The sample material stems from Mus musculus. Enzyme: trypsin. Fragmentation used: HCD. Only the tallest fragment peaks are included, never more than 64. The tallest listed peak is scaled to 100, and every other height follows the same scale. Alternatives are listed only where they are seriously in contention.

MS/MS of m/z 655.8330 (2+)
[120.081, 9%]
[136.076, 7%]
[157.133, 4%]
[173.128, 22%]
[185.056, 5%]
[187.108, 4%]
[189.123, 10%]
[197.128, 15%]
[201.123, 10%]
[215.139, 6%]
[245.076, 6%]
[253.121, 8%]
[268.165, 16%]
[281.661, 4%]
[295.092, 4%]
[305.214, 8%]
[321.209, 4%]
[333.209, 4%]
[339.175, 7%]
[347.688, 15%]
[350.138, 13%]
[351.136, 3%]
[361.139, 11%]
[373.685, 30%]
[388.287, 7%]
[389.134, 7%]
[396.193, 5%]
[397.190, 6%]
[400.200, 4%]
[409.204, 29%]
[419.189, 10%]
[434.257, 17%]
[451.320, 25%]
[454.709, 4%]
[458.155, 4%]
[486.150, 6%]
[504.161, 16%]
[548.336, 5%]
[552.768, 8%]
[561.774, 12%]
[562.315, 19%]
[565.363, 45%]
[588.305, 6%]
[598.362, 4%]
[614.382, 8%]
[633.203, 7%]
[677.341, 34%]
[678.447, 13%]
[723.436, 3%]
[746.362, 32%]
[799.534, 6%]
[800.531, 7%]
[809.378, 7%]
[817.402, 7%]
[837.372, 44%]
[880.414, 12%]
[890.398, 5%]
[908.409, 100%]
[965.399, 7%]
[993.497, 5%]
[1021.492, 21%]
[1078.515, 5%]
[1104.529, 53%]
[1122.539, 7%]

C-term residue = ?
Alanine (A).

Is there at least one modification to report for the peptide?
Yes, the peptide bears a TMTpro tag on the N-terminus and carbamidomethylation on C4.

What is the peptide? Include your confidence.
  [TMTpro]-EQDC[Carbamidomethyl]ALTVA: 99%

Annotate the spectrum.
{"189.123": "y2", "305.214": "tag ion", "434.257": "b1", "562.315": "b2", "677.341": "b3", "809.378": "a4", "837.372": "b4", "880.414": "a5", "890.398": "b5-H2O", "908.409": "b5", "993.497": "a6", "1021.492": "b6", "1104.529": "b7-H2O", "1122.539": "b7"}

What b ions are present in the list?
b1, b2, b3, b4, b5, b6 and b7.